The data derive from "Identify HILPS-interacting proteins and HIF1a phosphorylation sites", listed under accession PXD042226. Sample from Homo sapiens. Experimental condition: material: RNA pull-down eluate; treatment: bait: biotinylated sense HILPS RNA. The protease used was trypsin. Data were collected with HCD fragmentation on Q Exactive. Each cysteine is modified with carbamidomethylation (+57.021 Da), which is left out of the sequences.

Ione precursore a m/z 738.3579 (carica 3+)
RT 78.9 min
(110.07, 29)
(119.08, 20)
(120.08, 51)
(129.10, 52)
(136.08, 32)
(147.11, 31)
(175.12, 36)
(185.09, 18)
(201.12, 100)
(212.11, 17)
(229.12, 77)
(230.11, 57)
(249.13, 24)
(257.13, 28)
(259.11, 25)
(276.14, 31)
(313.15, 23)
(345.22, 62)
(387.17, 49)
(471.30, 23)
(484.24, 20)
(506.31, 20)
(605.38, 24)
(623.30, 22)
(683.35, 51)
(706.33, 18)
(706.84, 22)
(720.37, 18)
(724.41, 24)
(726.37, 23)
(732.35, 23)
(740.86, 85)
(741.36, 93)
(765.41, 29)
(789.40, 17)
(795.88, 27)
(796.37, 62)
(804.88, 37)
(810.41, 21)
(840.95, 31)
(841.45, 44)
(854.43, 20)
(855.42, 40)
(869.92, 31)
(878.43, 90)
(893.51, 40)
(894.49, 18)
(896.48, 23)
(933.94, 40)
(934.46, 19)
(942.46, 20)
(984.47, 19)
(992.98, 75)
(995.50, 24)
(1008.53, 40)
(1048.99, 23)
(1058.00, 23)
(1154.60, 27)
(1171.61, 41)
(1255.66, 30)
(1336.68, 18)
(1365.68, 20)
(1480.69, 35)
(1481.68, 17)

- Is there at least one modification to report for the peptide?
  Yes: deamidation on N7.

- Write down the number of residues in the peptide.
  The peptide is 18 residues long.

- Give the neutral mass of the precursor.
  The m/z less the proton mass (1.00728), all multiplied by 3, is 2212.052 Da.

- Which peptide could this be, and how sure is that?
  VETQFQN[Deamidated]GHYDKCVFALR (confidence 99%)

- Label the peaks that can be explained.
  y1	175.12
y4	506.31
y5	605.38
y6	765.41
y7	893.51
y8	1008.53
y9	1171.61
y11	1365.68
y11 2+	683.35
y12	1480.69
y12 2+	740.86
y13 2+	804.88
y14 2+	878.43
y15 2+	942.46
y16 2+	992.98
b2	229.12
y13-H2O 2+	795.88
y13-NH3 2+	796.37
y14-NH3 2+	869.92
y15-NH3 2+	933.94
y16-NH3 2+	984.47
y17-NH3 2+	1048.99
a2	201.12
p-H2O 3+	732.35
TQ-H2O internal	212.11
TQ internal	230.11
QF internal	276.14
Imm-H	110.07
Imm-F	120.08
Imm-Y	136.08
y12 2+ iso1	741.36

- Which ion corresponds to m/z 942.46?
  Ion: y15 2+. m/z: 942.46. Corresponds to the last 15 residues (QFQNGHYDKCVFALR), charge 2+.

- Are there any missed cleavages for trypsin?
  Yes, 1; the enzyme did not cut after K12.

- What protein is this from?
  Acetyl-CoA carboxylase 1 (ACACA, Q13085), residues 997 to 1014.

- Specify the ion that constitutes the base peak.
  m/z 201.12, ion a2, the first 2 residues (VE), charge 1+, minus CO.